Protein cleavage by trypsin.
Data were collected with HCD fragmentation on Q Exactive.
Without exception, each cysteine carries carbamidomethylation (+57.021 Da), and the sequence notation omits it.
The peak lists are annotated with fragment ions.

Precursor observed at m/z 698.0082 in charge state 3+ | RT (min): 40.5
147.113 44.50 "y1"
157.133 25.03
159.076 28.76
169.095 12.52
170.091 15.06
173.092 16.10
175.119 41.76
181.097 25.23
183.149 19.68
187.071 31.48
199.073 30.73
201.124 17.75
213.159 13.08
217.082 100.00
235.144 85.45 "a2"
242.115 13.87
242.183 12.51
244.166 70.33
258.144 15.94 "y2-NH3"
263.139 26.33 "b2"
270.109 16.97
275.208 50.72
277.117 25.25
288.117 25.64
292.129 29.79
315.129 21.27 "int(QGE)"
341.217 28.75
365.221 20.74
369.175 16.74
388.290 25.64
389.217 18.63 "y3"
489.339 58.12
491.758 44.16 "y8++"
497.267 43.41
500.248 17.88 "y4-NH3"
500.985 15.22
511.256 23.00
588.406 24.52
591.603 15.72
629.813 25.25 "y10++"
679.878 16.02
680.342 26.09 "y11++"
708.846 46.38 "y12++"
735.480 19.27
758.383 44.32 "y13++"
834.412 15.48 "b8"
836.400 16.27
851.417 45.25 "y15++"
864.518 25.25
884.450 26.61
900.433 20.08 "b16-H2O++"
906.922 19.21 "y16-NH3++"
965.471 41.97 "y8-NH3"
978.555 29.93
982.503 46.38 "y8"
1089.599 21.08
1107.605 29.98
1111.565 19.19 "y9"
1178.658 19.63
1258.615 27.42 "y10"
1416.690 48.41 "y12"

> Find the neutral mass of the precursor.
Applying (m/z − 1.00728) × 3 yields 2091.003 Da.

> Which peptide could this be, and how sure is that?
VYQGEVGTFEPRPDQNQK
Confidence in the match: almost certain
Runners-up: nothing close

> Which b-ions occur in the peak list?
b2 and b8.

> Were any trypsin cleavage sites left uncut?
No missed cleavages.

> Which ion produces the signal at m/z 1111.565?
The ion at m/z 1111.565 is y9, corresponding to the last 9 residues (EPRPDQNQK), charge 1+.